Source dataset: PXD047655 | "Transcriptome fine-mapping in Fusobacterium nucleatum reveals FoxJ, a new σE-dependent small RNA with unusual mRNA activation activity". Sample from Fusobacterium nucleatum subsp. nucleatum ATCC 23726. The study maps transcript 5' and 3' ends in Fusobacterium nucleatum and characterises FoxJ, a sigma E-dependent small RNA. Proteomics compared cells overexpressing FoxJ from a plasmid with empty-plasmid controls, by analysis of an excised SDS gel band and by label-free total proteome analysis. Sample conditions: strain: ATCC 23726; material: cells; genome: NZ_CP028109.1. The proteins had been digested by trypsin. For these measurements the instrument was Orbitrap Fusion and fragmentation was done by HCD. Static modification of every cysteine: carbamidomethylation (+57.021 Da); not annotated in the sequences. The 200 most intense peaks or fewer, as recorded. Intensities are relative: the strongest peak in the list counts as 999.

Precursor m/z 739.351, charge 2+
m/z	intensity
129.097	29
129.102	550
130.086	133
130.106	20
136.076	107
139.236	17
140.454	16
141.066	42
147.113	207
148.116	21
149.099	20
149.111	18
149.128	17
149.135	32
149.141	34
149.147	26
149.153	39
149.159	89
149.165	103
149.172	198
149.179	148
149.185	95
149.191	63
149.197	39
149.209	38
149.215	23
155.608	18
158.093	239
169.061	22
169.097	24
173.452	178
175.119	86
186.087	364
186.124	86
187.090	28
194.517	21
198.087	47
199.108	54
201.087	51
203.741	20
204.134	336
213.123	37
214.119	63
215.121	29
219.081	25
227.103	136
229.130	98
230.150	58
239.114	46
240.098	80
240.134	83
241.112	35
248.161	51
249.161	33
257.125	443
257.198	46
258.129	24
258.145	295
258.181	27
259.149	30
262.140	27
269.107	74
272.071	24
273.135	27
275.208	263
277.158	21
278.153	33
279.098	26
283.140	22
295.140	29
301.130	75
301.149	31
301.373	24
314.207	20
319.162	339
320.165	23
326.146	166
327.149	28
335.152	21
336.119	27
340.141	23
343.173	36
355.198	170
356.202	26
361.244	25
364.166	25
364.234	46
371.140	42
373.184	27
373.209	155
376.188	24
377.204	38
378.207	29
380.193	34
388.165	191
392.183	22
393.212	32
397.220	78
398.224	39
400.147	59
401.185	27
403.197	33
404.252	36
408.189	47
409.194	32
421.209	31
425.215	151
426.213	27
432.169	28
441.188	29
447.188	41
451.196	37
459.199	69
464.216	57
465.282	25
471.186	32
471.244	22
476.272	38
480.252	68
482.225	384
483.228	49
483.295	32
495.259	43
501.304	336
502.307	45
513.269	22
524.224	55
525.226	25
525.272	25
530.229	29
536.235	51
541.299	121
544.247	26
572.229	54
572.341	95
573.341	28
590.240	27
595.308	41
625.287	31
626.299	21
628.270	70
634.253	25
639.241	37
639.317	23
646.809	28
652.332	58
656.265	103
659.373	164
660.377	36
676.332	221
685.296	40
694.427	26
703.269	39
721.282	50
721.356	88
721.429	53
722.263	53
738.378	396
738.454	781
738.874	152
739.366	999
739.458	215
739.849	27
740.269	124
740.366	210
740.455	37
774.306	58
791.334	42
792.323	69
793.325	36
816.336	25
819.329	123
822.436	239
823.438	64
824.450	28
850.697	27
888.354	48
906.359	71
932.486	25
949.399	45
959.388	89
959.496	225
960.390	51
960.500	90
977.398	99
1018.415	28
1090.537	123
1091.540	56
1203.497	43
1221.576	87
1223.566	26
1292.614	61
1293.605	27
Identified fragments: 147.113 (y1), 275.208 (y2), 404.252 (y3), 501.304 (y4), 572.341 (y5), 659.373 (y6), 822.436 (y7), 959.496 (y8), 480.252 (y8++), 1090.537 (y9), 1221.576 (y10), 1292.614 (y11), 646.809 (y11++), 186.087 (b2), 257.125 (b3), 388.165 (b4), 656.265 (b6), 819.329 (b7), 906.359 (b8), 977.398 (b9), 1203.497 (b11), 129.102 (y1-H2O), 130.086 (y1-NH3), 257.198 (y2-H2O), 258.181 (y2-NH3), 483.295 (y4-H2O), 471.244 (y8-H2O++), 169.061 (b2-NH3), 239.114 (b3-H2O), 240.098 (b3-NH3), 371.140 (b4-NH3), 639.241 (b6-NH3), 888.354 (b8-H2O), 959.388 (b9-H2O), 158.093 (a2), 229.130 (a3), 628.270 (a6), 791.334 (a7), 949.399 (a9), 355.198 (PEK internal), 400.147 (MMH internal), 432.169 (MHY internal), 459.199 (HYSA internal), 471.186 (AMMH internal), 136.076 (immonium Y), 130.106 (y1-H2O iso1), 148.116 (y1 iso1), 187.090 (b2 iso1), 258.129 (b3 iso1), 356.202 (PEK internal iso1), 502.307 (y4 iso1), 573.341 (y5 iso1), 660.377 (y6 iso1), 823.438 (y7 iso1), 960.390 (b9-H2O iso1), 960.500 (y8 iso1), 1091.540 (y9 iso1)
Peptide: NAAMMHYSAPEKK
Conf.: very high, 99%
Lower-ranked matches: none
Theoretical neutral mass: 1476.6854 Da
Matched intensity: 37%
Bond coverage: 11 of 12
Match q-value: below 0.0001
Species: Fusobacterium nucleatum